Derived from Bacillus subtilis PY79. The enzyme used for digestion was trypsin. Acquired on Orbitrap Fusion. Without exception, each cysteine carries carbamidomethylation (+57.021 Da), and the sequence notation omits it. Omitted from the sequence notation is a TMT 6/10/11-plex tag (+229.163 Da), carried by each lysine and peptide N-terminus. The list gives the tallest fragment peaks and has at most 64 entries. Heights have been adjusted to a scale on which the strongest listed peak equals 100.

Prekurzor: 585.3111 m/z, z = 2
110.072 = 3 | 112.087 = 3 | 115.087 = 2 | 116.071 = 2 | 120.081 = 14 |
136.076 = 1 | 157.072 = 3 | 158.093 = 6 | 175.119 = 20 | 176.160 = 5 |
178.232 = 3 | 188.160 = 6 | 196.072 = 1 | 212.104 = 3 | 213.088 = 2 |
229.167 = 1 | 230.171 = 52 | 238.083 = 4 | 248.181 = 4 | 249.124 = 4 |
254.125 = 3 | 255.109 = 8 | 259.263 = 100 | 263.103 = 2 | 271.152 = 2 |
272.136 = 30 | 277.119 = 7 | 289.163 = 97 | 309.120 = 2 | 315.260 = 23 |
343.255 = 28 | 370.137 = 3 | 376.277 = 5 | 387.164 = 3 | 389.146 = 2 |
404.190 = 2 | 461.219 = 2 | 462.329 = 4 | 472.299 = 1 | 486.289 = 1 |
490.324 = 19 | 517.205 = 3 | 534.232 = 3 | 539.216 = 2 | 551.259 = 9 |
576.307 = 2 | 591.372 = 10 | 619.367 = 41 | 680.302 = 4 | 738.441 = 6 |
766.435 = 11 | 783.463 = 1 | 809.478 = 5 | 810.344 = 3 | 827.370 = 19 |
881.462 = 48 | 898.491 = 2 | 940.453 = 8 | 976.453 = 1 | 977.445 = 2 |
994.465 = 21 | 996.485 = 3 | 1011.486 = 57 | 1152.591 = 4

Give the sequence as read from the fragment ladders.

Neutral mass 1168.608 Da (precursor m/z 585.3111, 2+).

y ladder from the C-terminus, baseline water + proton = 19.018:
y1 175.119: +156.101 = R
y2 289.163: +114.044 = N
y3 404.190: +115.027 = D
y4 551.259: +147.069 = F
y5 680.302: +129.043 = E
y6 827.370: +147.068 = F
Going from the last y ion to the whole peptide (MH+): 342.24 = L/I with the terminal +229.16

b ladder from the N-terminus, baseline proton = 1.007:
b1 343.255: +342.248 = L/I with the terminal +229.16
b2 490.324: +147.069 = F
b3 619.367: +129.043 = E
b4 766.435: +147.068 = F
b5 881.462: +115.027 = D
What is left from the last b ion to MH+ less water: 270.14 = possibly N + R (order not shown)

Match = IFEFDNR, mass (calc.) = 1168.608 Da. Note that the steps do not separate L from I.

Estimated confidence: 99%
Peak identities: y2 (289.163) | tag ion (230.171) | b5 (881.462) | b3 (619.367) | y2-NH3 (272.136) | b1 (343.255) | a1 (315.260) | y1 (175.119) | b2 (490.324) | y6 (827.370) | F immonium (120.081) | b4 (766.435) | a3 (591.372) | y4 (551.259) | int(FE) (277.119) | a4 (738.441) | y1-NH3 (158.093) | a2 (462.329) | int(FE-CO) (249.124) | y5 (680.302) | R-NH3 immonium (112.087) | y6-NH3 (810.344) | y4-NH3 (534.232) | y3-NH3 (387.164) | int(FD) (263.103) | y2-H2O (271.152) | y3 (404.190) | int(FEFD) (539.216) | parent-H2O++ (576.307)